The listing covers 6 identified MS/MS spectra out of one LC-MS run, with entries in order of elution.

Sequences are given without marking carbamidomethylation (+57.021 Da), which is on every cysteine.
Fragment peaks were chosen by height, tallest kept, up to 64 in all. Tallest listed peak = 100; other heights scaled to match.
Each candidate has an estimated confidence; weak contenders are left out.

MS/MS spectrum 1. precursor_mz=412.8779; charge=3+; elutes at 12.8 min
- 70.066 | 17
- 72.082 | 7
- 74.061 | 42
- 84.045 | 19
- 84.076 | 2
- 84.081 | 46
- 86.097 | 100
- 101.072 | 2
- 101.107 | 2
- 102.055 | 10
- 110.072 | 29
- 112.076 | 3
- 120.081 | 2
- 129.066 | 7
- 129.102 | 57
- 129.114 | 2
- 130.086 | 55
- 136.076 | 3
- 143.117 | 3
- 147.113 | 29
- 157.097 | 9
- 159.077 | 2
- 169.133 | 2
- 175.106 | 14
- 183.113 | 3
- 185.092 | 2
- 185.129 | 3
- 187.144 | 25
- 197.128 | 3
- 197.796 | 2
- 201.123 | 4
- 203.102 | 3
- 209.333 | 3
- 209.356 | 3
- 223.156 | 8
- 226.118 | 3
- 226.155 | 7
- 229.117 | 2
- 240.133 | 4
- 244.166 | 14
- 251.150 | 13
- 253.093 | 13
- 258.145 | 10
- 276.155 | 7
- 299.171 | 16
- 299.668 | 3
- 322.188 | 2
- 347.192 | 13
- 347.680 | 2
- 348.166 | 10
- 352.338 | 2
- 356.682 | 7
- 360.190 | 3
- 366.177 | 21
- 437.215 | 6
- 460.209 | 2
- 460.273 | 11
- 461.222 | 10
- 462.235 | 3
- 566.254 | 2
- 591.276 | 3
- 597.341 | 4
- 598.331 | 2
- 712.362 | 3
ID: TTISDKEAM(ox)PK
Assignment confidence: 99%
Modified residues: oxidation on M9
Molecular formula: C51H89N13O20S
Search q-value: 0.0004
Organism: Felis catus
Fragment ions:
- 70.066 | 17 [Imm-P]
- 72.082 | 7 [?]
- 74.061 | 42 [y1²⁺]
- 84.045 | 19 [Imm-E-H2O]
- 84.076 | 2 [?]
- 84.081 | 46 [Imm-K-NH3]
- 86.097 | 100 [Imm-L/I]
- 101.072 | 2 [?]
- 101.107 | 2 [Imm-K]
- 102.055 | 10 [Imm-E]
- 110.072 | 29 [?]
- 112.076 | 3 [?]
- 120.081 | 2 [?]
- 129.066 | 7 [?]
- 129.102 | 57 [y1-H2O]
- 129.114 | 2 [?]
- 130.086 | 55 [y1-NH3]
- 136.076 | 3 [?]
- 143.117 | 3 [?]
- 147.113 | 29 [y1]
- 157.097 | 9 [?]
- 159.077 | 2 [?]
- 169.133 | 2 [?]
- 175.106 | 14 [a2]
- 183.113 | 3 [internal IS-H2O]
- 185.092 | 2 [b2-H2O]
- 185.129 | 3 [?]
- 187.144 | 25 [?]
- 197.128 | 3 [?]
- 197.796 | 2 [?]
- 201.123 | 4 [internal IS]
- 203.102 | 3 [b2]
- 209.333 | 3 [?]
- 209.356 | 3 [?]
- 223.156 | 8 [?]
- 226.118 | 3 [?]
- 226.155 | 7 [y2-H2O]
- 229.117 | 2 [?]
- 240.133 | 4 [internal KE-H2O]
- 244.166 | 14 [y2]
- 251.150 | 13 [?]
- 253.093 | 13 [?]
- 258.145 | 10 [internal KE]
- 276.155 | 7 [?]
- 299.171 | 16 [?]
- 299.668 | 3 [?]
- 322.188 | 2 [?]
- 347.192 | 13 [?]
- 347.680 | 2 [?]
- 348.166 | 10 [?]
- 352.338 | 2 [?]
- 356.682 | 7 [?]
- 360.190 | 3 [y6²⁺]
- 366.177 | 21 [?]
- 437.215 | 6 [?]
- 460.209 | 2 [?]
- 460.273 | 11 [?]
- 461.222 | 10 [y8²⁺]
- 462.235 | 3 [y4]
- 566.254 | 2 [?]
- 591.276 | 3 [y5]
- 597.341 | 4 [?]
- 598.331 | 2 [?]
- 712.362 | 3 [?]

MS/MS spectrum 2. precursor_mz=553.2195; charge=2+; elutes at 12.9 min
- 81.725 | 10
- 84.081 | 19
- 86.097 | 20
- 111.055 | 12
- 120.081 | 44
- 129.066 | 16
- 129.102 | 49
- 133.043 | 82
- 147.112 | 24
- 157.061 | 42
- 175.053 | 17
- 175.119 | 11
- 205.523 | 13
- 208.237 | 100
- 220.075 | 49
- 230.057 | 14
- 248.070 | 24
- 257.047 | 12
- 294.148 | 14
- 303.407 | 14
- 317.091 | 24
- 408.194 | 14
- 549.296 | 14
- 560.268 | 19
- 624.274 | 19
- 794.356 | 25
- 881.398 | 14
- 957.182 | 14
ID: CSSFSENM(ox)K
Assignment confidence: 99%
Modified residues: oxidation on M8
Molecular formula: C43H68N12O18S2
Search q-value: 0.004
Organism: Felis catus
Fragment ions:
- 81.725 | 10 [?]
- 84.081 | 19 [Imm-K-NH3]
- 86.097 | 20 [?]
- 111.055 | 12 [?]
- 120.081 | 44 [Imm-F]
- 129.066 | 16 [?]
- 129.102 | 49 [y1-H2O]
- 133.043 | 82 [a1]
- 147.112 | 24 [y1]
- 157.061 | 42 [?]
- 175.053 | 17 [?]
- 175.119 | 11 [?]
- 205.523 | 13 [?]
- 208.237 | 100 [?]
- 220.075 | 49 [a2]
- 230.057 | 14 [b2-H2O]
- 248.070 | 24 [b2]
- 257.047 | 12 [?]
- 294.148 | 14 [y2]
- 303.407 | 14 [?]
- 317.091 | 24 [b3-H2O]
- 408.194 | 14 [y3]
- 549.296 | 14 [?]
- 560.268 | 19 [y5-CH4SO]
- 624.274 | 19 [y5]
- 794.356 | 25 [?]
- 881.398 | 14 [y8-CH4SO]
- 957.182 | 14 [?]

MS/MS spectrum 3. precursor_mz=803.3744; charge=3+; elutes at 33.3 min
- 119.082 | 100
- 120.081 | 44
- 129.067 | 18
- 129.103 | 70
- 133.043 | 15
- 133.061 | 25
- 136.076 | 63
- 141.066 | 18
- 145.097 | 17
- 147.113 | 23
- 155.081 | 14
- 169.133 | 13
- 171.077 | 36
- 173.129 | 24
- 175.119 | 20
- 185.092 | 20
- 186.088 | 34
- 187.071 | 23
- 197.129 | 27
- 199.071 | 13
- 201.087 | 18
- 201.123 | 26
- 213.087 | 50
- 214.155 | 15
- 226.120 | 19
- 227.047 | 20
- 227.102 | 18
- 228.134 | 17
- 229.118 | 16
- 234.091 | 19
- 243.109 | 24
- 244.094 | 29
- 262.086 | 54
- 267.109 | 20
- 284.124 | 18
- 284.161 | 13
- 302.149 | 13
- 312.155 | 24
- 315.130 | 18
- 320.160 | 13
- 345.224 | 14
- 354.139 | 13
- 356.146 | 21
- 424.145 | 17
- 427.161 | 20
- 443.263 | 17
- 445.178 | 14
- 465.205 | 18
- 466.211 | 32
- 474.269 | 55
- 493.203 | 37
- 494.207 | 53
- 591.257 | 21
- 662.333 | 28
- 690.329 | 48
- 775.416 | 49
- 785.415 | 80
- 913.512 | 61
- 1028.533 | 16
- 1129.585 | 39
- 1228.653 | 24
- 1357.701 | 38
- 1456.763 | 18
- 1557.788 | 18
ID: TCEGGQFATVEVTDKPVDEGLR
Assignment confidence: 99%
Modified residues: only the fixed ones
Molecular formula: C101H162N28O38S
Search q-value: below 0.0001
Organism: Felis catus
Fragment ions:
- 119.082 | 100 [?]
- 120.081 | 44 [Imm-F]
- 129.067 | 18 [?]
- 129.103 | 70 [?]
- 133.043 | 15 [Imm-C(cam)]
- 133.061 | 25 [?]
- 136.076 | 63 [?]
- 141.066 | 18 [?]
- 145.097 | 17 [?]
- 147.113 | 23 [?]
- 155.081 | 14 [?]
- 169.133 | 13 [?]
- 171.077 | 36 [?]
- 173.129 | 24 [?]
- 175.119 | 20 [y1]
- 185.092 | 20 [?]
- 186.088 | 34 [?]
- 187.071 | 23 [?]
- 197.129 | 27 [?]
- 199.071 | 13 [?]
- 201.087 | 18 [?]
- 201.123 | 26 [?]
- 213.087 | 50 [?]
- 214.155 | 15 [?]
- 226.120 | 19 [?]
- 227.047 | 20 [?]
- 227.102 | 18 [?]
- 228.134 | 17 [?]
- 229.118 | 16 [?]
- 234.091 | 19 [a2]
- 243.109 | 24 [internal GGQ]
- 244.094 | 29 [internal EGG]
- 262.086 | 54 [b2]
- 267.109 | 20 [?]
- 284.124 | 18 [?]
- 284.161 | 13 [?]
- 302.149 | 13 [internal FAT-H2O]
- 312.155 | 24 [internal PVD]
- 315.130 | 18 [?]
- 320.160 | 13 [internal FAT]
- 345.224 | 14 [y3]
- 354.139 | 13 [?]
- 356.146 | 21 [?]
- 424.145 | 17 [?]
- 427.161 | 20 [?]
- 443.263 | 17 [?]
- 445.178 | 14 [?]
- 465.205 | 18 [?]
- 466.211 | 32 [?]
- 474.269 | 55 [y4]
- 493.203 | 37 [?]
- 494.207 | 53 [?]
- 591.257 | 21 [?]
- 662.333 | 28 [?]
- 690.329 | 48 [?]
- 775.416 | 49 [?]
- 785.415 | 80 [y7]
- 913.512 | 61 [y8]
- 1028.533 | 16 [y9]
- 1129.585 | 39 [y10]
- 1228.653 | 24 [y11]
- 1357.701 | 38 [y12]
- 1456.763 | 18 [y13]
- 1557.788 | 18 [?]

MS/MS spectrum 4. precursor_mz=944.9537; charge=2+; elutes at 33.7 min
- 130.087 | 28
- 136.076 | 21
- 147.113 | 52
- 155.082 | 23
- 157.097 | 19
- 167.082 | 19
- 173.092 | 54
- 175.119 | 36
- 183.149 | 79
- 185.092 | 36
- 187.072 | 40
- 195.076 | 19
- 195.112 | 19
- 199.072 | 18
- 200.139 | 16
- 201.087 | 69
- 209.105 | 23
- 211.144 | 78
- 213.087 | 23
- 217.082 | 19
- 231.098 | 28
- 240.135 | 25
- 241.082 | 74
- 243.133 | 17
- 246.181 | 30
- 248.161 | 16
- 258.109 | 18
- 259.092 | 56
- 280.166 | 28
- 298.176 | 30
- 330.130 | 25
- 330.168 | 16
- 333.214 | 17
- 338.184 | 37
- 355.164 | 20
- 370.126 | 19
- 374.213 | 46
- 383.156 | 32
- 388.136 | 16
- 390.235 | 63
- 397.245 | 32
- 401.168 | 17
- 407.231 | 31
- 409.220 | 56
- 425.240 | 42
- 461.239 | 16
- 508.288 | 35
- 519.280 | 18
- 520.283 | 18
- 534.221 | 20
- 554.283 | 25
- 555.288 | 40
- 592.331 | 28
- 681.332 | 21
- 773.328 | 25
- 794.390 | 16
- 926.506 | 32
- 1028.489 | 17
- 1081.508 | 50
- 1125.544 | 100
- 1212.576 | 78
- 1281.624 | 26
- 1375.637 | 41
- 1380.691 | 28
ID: ESSPLYSPSFSDSTSAVK
Assignment confidence: 99%
Modified residues: none
Molecular formula: C82H125N19O32
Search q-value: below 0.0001
Organism: Felis catus
Fragment ions:
- 130.087 | 28 [y1-NH3]
- 136.076 | 21 [Imm-Y]
- 147.113 | 52 [y1]
- 155.082 | 23 [?]
- 157.097 | 19 [?]
- 167.082 | 19 [?]
- 173.092 | 54 [?]
- 175.119 | 36 [?]
- 183.149 | 79 [?]
- 185.092 | 36 [?]
- 187.072 | 40 [?]
- 195.076 | 19 [?]
- 195.112 | 19 [?]
- 199.072 | 18 [b2-H2O]
- 200.139 | 16 [?]
- 201.087 | 69 [?]
- 209.105 | 23 [?]
- 211.144 | 78 [?]
- 213.087 | 23 [?]
- 217.082 | 19 [b2]
- 231.098 | 28 [?]
- 240.135 | 25 [?]
- 241.082 | 74 [?]
- 243.133 | 17 [?]
- 246.181 | 30 [y2]
- 248.161 | 16 [?]
- 258.109 | 18 [?]
- 259.092 | 56 [?]
- 280.166 | 28 [internal SPL-H2O]
- 298.176 | 30 [internal SPL]
- 330.130 | 25 [?]
- 330.168 | 16 [?]
- 333.214 | 17 [?]
- 338.184 | 37 [?]
- 355.164 | 20 [?]
- 370.126 | 19 [?]
- 374.213 | 46 [?]
- 383.156 | 32 [b4-H2O]
- 388.136 | 16 [?]
- 390.235 | 63 [?]
- 397.245 | 32 [?]
- 401.168 | 17 [b4]
- 407.231 | 31 [?]
- 409.220 | 56 [?]
- 425.240 | 42 [?]
- 461.239 | 16 [internal SPLY]
- 508.288 | 35 [?]
- 519.280 | 18 [?]
- 520.283 | 18 [?]
- 534.221 | 20 [internal PSFSD]
- 554.283 | 25 [?]
- 555.288 | 40 [?]
- 592.331 | 28 [y6]
- 681.332 | 21 [?]
- 773.328 | 25 [?]
- 794.390 | 16 [y8]
- 926.506 | 32 [?]
- 1028.489 | 17 [y10]
- 1081.508 | 50 [?]
- 1125.544 | 100 [y11]
- 1212.576 | 78 [y12]
- 1281.624 | 26 [?]
- 1375.637 | 41 [y13]
- 1380.691 | 28 [?]

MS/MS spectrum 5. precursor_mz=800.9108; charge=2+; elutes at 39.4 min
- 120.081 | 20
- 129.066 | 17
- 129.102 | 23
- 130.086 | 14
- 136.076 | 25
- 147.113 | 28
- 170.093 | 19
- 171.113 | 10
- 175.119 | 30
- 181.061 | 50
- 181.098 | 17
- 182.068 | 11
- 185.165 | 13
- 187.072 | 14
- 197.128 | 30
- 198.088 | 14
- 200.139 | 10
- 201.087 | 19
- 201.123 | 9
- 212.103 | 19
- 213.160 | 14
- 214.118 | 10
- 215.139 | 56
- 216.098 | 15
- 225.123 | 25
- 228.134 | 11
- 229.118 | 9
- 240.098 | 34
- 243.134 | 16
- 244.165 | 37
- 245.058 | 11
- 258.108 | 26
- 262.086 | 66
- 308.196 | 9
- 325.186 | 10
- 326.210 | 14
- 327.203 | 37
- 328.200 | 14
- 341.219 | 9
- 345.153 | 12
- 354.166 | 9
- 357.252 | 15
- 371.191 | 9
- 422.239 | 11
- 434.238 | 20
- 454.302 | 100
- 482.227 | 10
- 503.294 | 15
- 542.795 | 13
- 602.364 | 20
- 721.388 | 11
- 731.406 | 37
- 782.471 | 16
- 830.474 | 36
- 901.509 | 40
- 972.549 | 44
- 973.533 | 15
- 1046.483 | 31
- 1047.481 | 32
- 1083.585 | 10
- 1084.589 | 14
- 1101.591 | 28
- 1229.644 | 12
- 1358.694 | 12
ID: EIEQEAAVEVSQLR
Assignment confidence: 99%
Modified residues: none
Molecular formula: C67H113N19O26
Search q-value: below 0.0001
Organism: Felis catus
Fragment ions:
- 120.081 | 20 [?]
- 129.066 | 17 [?]
- 129.102 | 23 [?]
- 130.086 | 14 [?]
- 136.076 | 25 [?]
- 147.113 | 28 [?]
- 170.093 | 19 [?]
- 171.113 | 10 [?]
- 175.119 | 30 [y1]
- 181.061 | 50 [?]
- 181.098 | 17 [?]
- 182.068 | 11 [?]
- 185.165 | 13 [?]
- 187.072 | 14 [?]
- 197.128 | 30 [?]
- 198.088 | 14 [?]
- 200.139 | 10 [?]
- 201.087 | 19 [?]
- 201.123 | 9 [?]
- 212.103 | 19 [?]
- 213.160 | 14 [?]
- 214.118 | 10 [?]
- 215.139 | 56 [a2]
- 216.098 | 15 [?]
- 225.123 | 25 [b2-H2O]
- 228.134 | 11 [?]
- 229.118 | 9 [?]
- 240.098 | 34 [?]
- 243.134 | 16 [b2]
- 244.165 | 37 [?]
- 245.058 | 11 [?]
- 258.108 | 26 [?]
- 262.086 | 66 [?]
- 308.196 | 9 [?]
- 325.186 | 10 [?]
- 326.210 | 14 [?]
- 327.203 | 37 [?]
- 328.200 | 14 [?]
- 341.219 | 9 [?]
- 345.153 | 12 [?]
- 354.166 | 9 [b3-H2O]
- 357.252 | 15 [?]
- 371.191 | 9 [internal IEQ]
- 422.239 | 11 [?]
- 434.238 | 20 [?]
- 454.302 | 100 [?]
- 482.227 | 10 [b4-H2O]
- 503.294 | 15 [y4]
- 542.795 | 13 [?]
- 602.364 | 20 [y5]
- 721.388 | 11 [?]
- 731.406 | 37 [y6]
- 782.471 | 16 [?]
- 830.474 | 36 [y7]
- 901.509 | 40 [y8]
- 972.549 | 44 [y9]
- 973.533 | 15 [?]
- 1046.483 | 31 [?]
- 1047.481 | 32 [?]
- 1083.585 | 10 [y10-H2O]
- 1084.589 | 14 [y10-H2O isotope]
- 1101.591 | 28 [y10]
- 1229.644 | 12 [y11]
- 1358.694 | 12 [y12]

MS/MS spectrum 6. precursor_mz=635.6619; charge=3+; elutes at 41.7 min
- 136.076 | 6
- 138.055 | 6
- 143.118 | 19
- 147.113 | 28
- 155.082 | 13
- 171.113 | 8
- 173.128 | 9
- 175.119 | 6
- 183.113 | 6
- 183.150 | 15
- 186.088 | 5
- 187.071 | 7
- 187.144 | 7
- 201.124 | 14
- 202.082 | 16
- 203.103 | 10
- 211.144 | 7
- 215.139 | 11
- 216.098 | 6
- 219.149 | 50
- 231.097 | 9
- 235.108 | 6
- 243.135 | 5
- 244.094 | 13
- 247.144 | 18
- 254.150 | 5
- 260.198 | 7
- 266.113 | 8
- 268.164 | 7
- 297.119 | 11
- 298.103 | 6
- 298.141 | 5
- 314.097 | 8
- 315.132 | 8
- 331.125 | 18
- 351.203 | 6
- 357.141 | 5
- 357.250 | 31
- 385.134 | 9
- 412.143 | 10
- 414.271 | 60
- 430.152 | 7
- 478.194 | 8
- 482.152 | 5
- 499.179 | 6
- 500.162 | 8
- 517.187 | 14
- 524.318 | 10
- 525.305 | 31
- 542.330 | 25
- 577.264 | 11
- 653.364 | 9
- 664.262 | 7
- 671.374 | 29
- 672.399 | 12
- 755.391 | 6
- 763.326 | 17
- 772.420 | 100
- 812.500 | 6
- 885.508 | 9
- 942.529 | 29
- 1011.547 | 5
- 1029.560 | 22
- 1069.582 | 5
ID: VFSNEADLSGITEQGPLK
Assignment confidence: 99%
Modified residues: none
Molecular formula: C83H133N21O30
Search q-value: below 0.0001
Organism: Felis catus
Fragment ions:
- 136.076 | 6 [?]
- 138.055 | 6 [?]
- 143.118 | 19 [internal GI-CO]
- 147.113 | 28 [y1]
- 155.082 | 13 [internal GP]
- 171.113 | 8 [internal GI]
- 173.128 | 9 [internal LS-CO]
- 175.119 | 6 [?]
- 183.113 | 6 [internal LS-H2O]
- 183.150 | 15 [internal PL-CO]
- 186.088 | 5 [internal QG]
- 187.071 | 7 [internal AD]
- 187.144 | 7 [internal IT-CO]
- 201.124 | 14 [internal LS]
- 202.082 | 16 [internal SN]
- 203.103 | 10 [internal TE-CO]
- 211.144 | 7 [internal PL]
- 215.139 | 11 [internal IT]
- 216.098 | 6 [internal NE-CO]
- 219.149 | 50 [a2]
- 231.097 | 9 [internal TE]
- 235.108 | 6 [internal FS]
- 243.135 | 5 [?]
- 244.094 | 13 [internal NE]
- 247.144 | 18 [b2]
- 254.150 | 5 [?]
- 260.198 | 7 [y2]
- 266.113 | 8 [?]
- 268.164 | 7 [internal GPL]
- 297.119 | 11 [internal NEA-H2O]
- 298.103 | 6 [?]
- 298.141 | 5 [?]
- 314.097 | 8 [?]
- 315.132 | 8 [internal NEA]
- 331.125 | 18 [internal SNE]
- 351.203 | 6 [?]
- 357.141 | 5 [?]
- 357.250 | 31 [y3]
- 385.134 | 9 [?]
- 412.143 | 10 [?]
- 414.271 | 60 [y4]
- 430.152 | 7 [?]
- 478.194 | 8 [internal FSNE]
- 482.152 | 5 [?]
- 499.179 | 6 [?]
- 500.162 | 8 [?]
- 517.187 | 14 [?]
- 524.318 | 10 [?]
- 525.305 | 31 [y5-NH3]
- 542.330 | 25 [y5]
- 577.264 | 11 [b5]
- 653.364 | 9 [y6-H2O]
- 664.262 | 7 [?]
- 671.374 | 29 [y6]
- 672.399 | 12 [?]
- 755.391 | 6 [y7-NH3]
- 763.326 | 17 [b7]
- 772.420 | 100 [y7]
- 812.500 | 6 [?]
- 885.508 | 9 [y8]
- 942.529 | 29 [y9]
- 1011.547 | 5 [y10-H2O]
- 1029.560 | 22 [y10]
- 1069.582 | 5 [?]

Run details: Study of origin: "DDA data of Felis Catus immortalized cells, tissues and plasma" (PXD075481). Sample origin: Felis catus. Conditions of this sample: material: brain tissue; health: healthy. Peptides were produced with trypsin as the protease. MS/MS on Q Exactive HF, fragmentation by HCD.